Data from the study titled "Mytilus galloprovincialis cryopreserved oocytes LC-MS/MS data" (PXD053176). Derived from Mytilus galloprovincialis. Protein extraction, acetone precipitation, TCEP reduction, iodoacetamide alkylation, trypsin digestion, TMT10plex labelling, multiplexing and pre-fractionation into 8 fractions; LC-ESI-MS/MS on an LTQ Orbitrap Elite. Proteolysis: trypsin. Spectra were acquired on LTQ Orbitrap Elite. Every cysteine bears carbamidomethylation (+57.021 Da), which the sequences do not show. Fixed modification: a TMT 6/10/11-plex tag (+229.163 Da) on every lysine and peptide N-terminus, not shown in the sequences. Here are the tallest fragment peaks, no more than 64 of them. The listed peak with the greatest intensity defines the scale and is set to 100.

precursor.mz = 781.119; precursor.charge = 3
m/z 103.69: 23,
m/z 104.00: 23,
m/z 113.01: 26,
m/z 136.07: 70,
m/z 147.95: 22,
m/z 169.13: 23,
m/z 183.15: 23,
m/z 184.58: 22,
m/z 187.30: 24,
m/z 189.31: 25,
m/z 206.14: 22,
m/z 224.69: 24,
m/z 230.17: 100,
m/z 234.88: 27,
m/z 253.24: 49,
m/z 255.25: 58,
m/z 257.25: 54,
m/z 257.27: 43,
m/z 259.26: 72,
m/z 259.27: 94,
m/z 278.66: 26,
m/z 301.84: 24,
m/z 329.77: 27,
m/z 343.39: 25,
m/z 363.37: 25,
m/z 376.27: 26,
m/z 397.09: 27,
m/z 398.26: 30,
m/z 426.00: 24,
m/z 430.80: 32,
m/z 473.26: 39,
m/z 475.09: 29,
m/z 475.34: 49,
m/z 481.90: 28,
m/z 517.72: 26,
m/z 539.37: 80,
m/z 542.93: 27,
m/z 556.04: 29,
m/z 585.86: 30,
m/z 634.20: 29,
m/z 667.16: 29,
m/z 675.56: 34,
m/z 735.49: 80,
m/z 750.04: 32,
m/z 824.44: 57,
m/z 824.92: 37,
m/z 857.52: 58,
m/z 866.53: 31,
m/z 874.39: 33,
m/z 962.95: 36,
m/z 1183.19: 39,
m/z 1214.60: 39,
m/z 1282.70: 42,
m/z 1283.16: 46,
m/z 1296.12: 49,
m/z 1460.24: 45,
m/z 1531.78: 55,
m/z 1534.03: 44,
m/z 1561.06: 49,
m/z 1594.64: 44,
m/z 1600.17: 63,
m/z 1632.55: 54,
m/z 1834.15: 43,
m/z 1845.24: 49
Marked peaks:
- 136.07: Y immonium
- 230.17: tag ion
- 376.27: y1
- 475.34: y2
- 539.37: b3
- 735.49: b5
- 857.52: y6
- 866.53: b6
Leading candidate: VPIPVMYLDINPDGLVK
Assignment confidence: good
Alternatives: none close
Monoisotopic mass: 2340.3533 Da
Explained intensity: 19%
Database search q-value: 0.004
Order not shown by the fragments: V1-I3, P4-V5, Y7-N11, P12-L15